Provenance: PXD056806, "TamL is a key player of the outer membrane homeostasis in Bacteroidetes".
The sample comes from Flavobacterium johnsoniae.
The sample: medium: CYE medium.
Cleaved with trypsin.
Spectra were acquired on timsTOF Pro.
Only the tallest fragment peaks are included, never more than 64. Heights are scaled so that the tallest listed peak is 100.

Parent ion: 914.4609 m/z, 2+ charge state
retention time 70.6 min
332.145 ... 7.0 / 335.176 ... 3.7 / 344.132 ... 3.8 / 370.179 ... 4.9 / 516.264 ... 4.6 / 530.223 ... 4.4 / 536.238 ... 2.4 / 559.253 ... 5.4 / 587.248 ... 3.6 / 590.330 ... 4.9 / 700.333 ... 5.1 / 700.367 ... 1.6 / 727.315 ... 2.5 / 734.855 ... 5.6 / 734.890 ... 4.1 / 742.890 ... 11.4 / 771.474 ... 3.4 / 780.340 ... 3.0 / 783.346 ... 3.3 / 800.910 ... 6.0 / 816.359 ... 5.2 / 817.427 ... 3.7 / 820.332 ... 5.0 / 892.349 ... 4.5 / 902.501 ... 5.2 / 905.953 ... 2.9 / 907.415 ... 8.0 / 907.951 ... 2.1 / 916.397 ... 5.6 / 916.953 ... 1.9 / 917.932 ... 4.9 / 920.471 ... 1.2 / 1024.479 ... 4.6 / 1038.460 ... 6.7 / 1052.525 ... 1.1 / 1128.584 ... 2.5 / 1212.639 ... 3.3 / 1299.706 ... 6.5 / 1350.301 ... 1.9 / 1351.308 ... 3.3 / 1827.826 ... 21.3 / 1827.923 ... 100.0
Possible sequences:
  DLDWGIDVPVEGAEGKK	good
Mass error: +1.2 ppm
Intensity explained: 14%
Backbone bonds with an ion: 5 of 16
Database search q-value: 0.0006
From protein: Methionine--tRNA ligase (metG, A5FLM7)
Position in protein: 239-255
Taxon: Flavobacterium johnsoniae
Precursor neutral mass: 1826.907 Da
Annotated peaks: 530.22: b4, 559.25: a5, 587.25: b5, 700.33: b6, 700.37: y7-H2O, 742.89: y14++, 817.43: y8, 905.95: parent-NH3++, 1128.58: y11